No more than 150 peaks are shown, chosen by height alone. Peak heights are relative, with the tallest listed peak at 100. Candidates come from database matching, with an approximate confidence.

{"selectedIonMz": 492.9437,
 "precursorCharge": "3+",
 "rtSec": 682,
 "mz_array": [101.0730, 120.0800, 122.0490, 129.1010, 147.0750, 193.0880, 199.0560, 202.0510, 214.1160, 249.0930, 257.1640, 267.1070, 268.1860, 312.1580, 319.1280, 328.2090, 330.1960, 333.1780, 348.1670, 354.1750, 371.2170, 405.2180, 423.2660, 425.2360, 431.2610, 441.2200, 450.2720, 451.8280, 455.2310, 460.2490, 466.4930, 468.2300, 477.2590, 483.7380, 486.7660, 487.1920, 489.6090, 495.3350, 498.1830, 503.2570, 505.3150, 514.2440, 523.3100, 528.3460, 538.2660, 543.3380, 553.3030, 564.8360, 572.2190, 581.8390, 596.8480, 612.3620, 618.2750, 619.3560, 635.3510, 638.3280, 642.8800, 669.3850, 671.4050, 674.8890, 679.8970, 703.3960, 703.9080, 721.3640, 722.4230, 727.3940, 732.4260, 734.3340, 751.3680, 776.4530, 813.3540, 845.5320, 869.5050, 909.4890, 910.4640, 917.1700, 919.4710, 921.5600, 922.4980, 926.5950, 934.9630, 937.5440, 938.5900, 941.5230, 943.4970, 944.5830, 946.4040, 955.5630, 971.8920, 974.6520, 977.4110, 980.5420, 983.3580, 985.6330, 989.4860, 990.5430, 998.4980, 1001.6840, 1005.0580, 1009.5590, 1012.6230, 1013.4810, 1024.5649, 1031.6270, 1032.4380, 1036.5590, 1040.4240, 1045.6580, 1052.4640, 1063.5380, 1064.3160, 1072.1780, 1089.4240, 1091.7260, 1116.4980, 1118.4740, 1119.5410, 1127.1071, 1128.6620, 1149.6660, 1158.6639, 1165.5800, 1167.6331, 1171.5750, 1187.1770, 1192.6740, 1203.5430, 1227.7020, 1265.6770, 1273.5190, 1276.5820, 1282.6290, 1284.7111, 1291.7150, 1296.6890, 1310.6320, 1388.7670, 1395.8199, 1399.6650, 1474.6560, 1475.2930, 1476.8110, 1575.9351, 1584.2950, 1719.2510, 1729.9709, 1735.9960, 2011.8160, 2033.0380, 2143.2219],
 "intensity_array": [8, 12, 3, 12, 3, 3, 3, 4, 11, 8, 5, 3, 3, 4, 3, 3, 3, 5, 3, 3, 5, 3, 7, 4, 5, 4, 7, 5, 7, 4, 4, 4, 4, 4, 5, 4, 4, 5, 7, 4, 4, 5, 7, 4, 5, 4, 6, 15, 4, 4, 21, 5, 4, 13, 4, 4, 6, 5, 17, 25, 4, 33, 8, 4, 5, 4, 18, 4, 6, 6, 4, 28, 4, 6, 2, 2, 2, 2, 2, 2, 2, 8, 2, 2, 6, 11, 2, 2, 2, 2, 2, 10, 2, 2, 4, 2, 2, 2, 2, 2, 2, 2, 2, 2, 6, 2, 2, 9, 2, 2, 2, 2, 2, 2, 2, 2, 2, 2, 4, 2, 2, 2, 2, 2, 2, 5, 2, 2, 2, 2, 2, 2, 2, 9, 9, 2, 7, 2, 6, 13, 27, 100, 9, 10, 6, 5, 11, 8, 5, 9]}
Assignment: AGGVM[Oxidation]TVLIKRNTT [almost certain, 99%]
Elemental formula: C62H113N19O20S | Calculated monoisotopic mass: 1475.8130 Da | Precursor mass error: -2.5 ppm | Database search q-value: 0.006 | Protein match: Heat shock cognate 71 kDa protein (HSPA8, P11142) | Position in protein: 406-419 | Species: Homo sapiens | Measured neutral mass: 1475.809 Da
Fragment ions: a2 (101.0730), y7(2+) (423.2660), y10(2+) (596.8480), y5 (619.3560), y12(2+) (674.8890), y13(2+) (703.3960), b8-H2O (727.3940), y6 (732.4260), y7 (845.5320), y8-H2O (926.5950), y8 (944.5830), y9 (1045.6580), y10 (1192.6740), y11 (1291.7150), y13-NH3 (1388.7670)

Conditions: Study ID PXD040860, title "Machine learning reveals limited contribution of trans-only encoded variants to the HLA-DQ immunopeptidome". organism=Homo sapiens. The sample: run type: fraction series; strain: IHW09052; material: HLA-homozygous B lymphoblastoid cells; medium: RPMI with 15% fetal bovine serum and sodium pyruvate; extract: HLA-DQ-bound peptides (SPVL3 antibody affinity eluate); fraction: RP-HPLC fraction 21. The peptides under study were measured in the absence of a protease digestion step. Spectra from TripleTOF 5600.